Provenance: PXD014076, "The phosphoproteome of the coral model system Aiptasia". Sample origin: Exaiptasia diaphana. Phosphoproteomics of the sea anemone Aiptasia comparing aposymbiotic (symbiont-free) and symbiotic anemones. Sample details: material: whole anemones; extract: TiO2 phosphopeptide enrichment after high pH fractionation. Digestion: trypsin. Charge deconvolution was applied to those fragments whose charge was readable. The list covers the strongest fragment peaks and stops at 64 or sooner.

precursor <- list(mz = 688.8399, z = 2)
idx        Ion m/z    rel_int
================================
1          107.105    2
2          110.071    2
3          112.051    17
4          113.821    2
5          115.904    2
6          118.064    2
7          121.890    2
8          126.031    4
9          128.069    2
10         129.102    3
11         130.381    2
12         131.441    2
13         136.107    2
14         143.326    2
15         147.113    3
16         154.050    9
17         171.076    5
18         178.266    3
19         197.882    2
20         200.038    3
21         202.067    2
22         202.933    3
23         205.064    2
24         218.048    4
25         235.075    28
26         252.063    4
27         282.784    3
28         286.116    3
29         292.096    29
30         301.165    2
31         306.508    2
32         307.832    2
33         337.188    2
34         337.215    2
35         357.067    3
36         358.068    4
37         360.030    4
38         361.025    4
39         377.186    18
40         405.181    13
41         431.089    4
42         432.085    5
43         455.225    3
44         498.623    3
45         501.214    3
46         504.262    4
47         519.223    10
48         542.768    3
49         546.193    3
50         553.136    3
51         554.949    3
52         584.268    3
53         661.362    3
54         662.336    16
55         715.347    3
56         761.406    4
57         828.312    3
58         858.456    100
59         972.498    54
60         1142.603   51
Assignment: SM(+15.99)GLNPVGTDIEK
Posterior probability: 0.99
Could also be: n/a
Molecular formula: C57H97N15O22S | Precursor error: -0.1 ppm | Matched intensity: 72% | Cleavages seen: 8 of 12 | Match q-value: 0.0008 | Protein: EF-hand domain-containing protein (A0A913X7K1) | Taxon: Exaiptasia diaphana | Measured neutral mass: 1375.665 Da | Residues the ladder does not order: S1-M2, G8-T9, D10-E12
Peak assignments:
- 129.10: y1-H2O+
- 147.11: y1+
- 171.08: b2-CH4SO+
- 205.06: internal-M(+15.99)G
- 235.08: b2+
- 292.10: b3+
- 377.19: a4+
- 405.18: b4+
- 455.23: b5-CH4SO+
- 501.21: b5-H2O+
- 504.26: y4+
- 519.22: b5+
- 662.34: y6+
- 715.35: b7+
- 761.41: y7+
- 858.46: y8+
- 972.50: y9+
- 1142.60: y11+